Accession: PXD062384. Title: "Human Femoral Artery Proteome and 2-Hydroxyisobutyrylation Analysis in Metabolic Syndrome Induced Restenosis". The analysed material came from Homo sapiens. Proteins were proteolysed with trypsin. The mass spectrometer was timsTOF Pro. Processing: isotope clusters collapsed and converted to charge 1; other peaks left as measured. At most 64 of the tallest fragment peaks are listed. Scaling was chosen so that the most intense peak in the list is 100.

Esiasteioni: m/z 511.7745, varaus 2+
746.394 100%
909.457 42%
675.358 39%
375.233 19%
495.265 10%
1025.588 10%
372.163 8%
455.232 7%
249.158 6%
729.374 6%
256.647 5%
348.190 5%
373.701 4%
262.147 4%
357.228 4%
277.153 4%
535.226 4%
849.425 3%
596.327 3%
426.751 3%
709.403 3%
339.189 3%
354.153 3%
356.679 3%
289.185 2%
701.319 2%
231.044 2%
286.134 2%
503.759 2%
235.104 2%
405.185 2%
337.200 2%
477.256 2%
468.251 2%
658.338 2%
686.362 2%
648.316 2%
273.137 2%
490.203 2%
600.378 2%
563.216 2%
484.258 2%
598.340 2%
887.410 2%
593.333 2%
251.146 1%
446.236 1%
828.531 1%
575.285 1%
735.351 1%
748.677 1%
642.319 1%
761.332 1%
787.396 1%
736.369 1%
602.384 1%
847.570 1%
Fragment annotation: 262.147 y2 +SR, 375.233 y3 +L, 256.647 y4++ +H, 675.358 y5 +Y, 746.394 y6 +A, 373.701 y6++, 909.457 y7 +Y, 455.232 y7++, 277.153 b2 +LY, 348.190 b3 +A, 648.316 b5 +YH, 357.228 y3-H2O, 495.265 y4-NH3, 658.338 y5-NH3, 729.374 y6-NH3, 446.236 y7-H2O++, 249.158 a2, 372.163 AYH internal, 535.226 YAYH internal
Top hit: LYAYHLSR [0.99]
Modified residues: none
Chemical formula: C48H71N13O12
Intensity explained: 77%
Source protein: Dipeptidyl peptidase 3 (DPP3, Q9NY33)
Protein positions: 32-39
Organism: Homo sapiens
Precursor neutral mass: 1021.534 Da